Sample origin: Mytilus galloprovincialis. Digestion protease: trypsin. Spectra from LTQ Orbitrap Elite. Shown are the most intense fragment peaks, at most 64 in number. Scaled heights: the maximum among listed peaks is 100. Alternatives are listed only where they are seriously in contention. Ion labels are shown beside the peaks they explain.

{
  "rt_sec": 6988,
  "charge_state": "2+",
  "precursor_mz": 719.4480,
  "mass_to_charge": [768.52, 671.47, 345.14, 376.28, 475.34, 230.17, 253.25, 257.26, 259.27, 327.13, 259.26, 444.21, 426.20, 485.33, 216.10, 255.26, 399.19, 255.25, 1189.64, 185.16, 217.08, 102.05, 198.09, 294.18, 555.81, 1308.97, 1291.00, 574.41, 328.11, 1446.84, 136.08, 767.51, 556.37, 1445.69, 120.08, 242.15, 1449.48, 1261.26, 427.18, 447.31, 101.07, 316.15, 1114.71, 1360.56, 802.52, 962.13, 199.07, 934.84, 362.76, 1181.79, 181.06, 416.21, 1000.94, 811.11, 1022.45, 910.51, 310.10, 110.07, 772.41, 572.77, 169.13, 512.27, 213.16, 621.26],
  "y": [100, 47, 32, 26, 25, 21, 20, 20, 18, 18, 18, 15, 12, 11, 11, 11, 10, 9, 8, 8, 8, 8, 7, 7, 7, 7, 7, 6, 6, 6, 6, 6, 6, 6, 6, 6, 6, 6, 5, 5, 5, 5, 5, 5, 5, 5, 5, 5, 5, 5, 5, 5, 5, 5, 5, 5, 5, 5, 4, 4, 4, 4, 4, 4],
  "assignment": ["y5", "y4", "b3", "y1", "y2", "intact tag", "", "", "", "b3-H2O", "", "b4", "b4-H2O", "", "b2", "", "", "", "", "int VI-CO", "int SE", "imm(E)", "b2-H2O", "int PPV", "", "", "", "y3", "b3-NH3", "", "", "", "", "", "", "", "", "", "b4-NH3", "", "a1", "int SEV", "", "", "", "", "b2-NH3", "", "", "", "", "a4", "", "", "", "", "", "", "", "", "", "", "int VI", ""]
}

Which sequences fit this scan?
1) QSEVILPPVVK(tmt)	0.99

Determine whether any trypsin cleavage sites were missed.
No.

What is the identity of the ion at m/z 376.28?
For m/z 376.28, the assignment is y1: the last residue (K), charge 1+.

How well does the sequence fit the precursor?
Compared with the calculated m/z (719.4476), the error amounts to +0.6 ppm.

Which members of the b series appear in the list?
b2, b3 and b4.